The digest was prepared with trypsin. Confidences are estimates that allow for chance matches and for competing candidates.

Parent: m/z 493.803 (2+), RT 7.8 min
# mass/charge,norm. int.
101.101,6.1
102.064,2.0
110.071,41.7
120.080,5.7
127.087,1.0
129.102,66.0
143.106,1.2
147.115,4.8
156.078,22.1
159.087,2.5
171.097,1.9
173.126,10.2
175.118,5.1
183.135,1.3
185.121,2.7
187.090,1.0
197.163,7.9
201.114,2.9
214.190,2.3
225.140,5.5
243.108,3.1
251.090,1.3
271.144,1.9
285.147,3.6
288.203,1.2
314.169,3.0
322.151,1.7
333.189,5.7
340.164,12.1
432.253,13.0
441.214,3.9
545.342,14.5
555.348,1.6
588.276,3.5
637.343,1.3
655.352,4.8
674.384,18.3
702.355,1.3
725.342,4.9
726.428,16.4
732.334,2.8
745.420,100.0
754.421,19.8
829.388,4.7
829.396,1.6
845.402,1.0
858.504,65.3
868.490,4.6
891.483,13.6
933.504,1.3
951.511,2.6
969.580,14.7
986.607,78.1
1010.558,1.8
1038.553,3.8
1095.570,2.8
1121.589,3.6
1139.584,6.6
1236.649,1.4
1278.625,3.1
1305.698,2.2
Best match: KLAELVGTR
ID confidence: very strong
Bond coverage: 7 of 8
Ion assignments: 175.12 y1, 214.19 a2, 314.17 int LAE, 333.19 y3, 432.25 y4, 545.34 y5, 555.35 b5, 674.38 y6, 745.42 y7, 858.50 y8